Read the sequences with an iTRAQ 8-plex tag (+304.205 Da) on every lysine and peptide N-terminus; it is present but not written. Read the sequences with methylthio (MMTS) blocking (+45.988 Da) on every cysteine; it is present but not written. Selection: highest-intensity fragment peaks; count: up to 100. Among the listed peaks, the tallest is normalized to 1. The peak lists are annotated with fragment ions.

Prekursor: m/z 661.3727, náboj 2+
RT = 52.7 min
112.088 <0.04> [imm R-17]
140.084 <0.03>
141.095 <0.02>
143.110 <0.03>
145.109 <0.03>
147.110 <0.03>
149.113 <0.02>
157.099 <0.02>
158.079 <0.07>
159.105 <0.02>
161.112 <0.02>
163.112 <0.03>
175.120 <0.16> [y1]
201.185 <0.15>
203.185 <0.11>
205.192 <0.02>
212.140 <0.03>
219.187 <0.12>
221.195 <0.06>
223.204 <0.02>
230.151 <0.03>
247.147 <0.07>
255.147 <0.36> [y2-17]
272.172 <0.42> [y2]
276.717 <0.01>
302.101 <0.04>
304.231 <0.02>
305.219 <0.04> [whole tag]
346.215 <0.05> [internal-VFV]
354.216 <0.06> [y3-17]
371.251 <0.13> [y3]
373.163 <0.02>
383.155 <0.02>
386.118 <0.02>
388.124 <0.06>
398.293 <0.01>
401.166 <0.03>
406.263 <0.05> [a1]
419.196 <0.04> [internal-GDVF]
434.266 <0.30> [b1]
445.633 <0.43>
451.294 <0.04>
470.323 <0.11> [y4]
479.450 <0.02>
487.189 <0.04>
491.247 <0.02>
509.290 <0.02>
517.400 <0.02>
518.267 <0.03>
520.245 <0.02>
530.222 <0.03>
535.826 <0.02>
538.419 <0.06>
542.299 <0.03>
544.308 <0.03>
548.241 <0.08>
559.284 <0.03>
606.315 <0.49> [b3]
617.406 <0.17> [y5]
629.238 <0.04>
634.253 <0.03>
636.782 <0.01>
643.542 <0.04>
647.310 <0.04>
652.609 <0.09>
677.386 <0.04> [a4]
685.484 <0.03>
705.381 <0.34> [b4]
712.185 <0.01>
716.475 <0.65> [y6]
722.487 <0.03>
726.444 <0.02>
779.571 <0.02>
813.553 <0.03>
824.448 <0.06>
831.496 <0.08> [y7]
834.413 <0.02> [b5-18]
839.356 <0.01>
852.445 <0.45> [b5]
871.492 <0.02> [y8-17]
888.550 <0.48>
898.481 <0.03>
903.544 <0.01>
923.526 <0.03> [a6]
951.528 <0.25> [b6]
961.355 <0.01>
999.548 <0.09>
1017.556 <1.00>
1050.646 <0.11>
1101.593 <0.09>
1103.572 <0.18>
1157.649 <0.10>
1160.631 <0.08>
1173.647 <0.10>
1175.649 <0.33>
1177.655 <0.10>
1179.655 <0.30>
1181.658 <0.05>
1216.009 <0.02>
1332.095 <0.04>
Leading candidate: EGDVFVVPR, 99%
PTMs: only the fixed ones; Chemical formula: C53[13C]7H96N15[15N]O17; Calculated monoisotopic mass: 1320.7345 Da; Error: -2.7 ppm; Intensity explained: 43%; Bonds covered: 8 of 8; Observed mass: 1320.731 Da; Order taken from the database: none

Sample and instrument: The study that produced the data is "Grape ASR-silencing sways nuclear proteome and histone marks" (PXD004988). The sample was prepared from Vitis vinifera. Conditions of this sample: strain: 41B embryogenic cell line; material: nuclei of embryogenic suspension cells; medium: half-strength MS medium with glycerol, maltose and naphthoxyacetic acid; extract: NaCl fraction (nucleosolic proteins); itraq mix: wild type (4 channels) and VvMSA-RNAi (4 channels). Cleaved with trypsin. The instrument in this experiment was LTQ Orbitrap Velos.